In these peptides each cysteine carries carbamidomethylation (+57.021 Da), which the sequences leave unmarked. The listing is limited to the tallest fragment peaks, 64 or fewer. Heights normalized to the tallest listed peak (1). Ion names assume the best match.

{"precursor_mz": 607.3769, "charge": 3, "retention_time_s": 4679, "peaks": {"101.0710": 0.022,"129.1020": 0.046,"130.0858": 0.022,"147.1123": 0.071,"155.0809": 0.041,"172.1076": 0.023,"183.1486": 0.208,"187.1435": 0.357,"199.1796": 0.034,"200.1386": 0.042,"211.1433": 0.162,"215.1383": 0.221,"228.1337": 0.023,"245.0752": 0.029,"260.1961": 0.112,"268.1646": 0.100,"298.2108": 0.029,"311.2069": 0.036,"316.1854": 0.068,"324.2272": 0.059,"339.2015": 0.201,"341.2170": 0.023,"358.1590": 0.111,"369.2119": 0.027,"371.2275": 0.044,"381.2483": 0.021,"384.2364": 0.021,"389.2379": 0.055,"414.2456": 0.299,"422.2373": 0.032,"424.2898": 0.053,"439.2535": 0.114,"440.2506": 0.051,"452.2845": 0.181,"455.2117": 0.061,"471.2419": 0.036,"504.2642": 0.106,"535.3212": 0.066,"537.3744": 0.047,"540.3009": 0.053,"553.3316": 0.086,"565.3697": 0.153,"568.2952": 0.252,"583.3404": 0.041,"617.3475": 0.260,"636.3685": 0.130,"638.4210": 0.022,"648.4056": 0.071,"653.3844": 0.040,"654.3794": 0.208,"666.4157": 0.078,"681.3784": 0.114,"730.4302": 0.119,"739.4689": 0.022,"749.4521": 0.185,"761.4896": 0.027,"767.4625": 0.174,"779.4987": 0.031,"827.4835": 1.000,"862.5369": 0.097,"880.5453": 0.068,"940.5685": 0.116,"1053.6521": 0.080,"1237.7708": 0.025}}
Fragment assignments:
y1 +K 147.1123
y2 +I 260.1961
y3 +E 389.2379
y4 +D 504.2642
y5 +I 617.3475
y6 +I 730.4302
y7 +P 827.4835
y7++ 414.2456
y8 +I 940.5685
y9 +L 1053.6521
y11 +AI 1237.7708
b2 +TL 215.1383
b3 +T 316.1854
b6 +PGL 583.3404
b7 +A 654.3794
b8 +I 767.4625
b9 +L 880.5453
y1-H2O 129.1020
y1-NH3 130.0858
y3-H2O 371.2275
b7-H2O 636.3685
b8-H2O 749.4521
b9-H2O 862.5369
a2 187.1435
a8 739.4689
internal-PG 155.0809
internal-IP-CO 183.1486
internal-IP 211.1433
internal-DE 245.0752
internal-PGL 268.1646
internal-LAI 298.2108
internal-LIP 324.2272
internal-PGLA 339.2015
internal-IDE 358.1590
internal-LTPG 369.2119
internal-PIID 439.2535
internal-PGLAI 452.2845
internal-IIDE 471.2419
internal-PGLAIL 565.3697
internal-PIIDE 568.2952
internal-PIIDEI 681.3784
What it could be:
- TLTPGLAILIPIIDEIK | 0.99
Elemental formula: C86H150N18O24 | Calculated monoisotopic mass: 1819.1070 Da | Bonds covered: 13 of 16 | Observed mass: 1819.109 Da | Order not fixed by the main ion series: T1-L2, P4-L6

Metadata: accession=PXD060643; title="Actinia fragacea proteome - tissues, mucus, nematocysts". In terms of species, the sample is from Actinia fragacea. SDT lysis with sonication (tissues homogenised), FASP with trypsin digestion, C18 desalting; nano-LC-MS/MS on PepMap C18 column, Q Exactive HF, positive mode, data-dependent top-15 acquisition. Conditions of this sample: material: nematocysts; extract: SDT buffer protein extract, trypsin digest. Proteins were cut into peptides with trypsin. Measured on Q Exactive HF.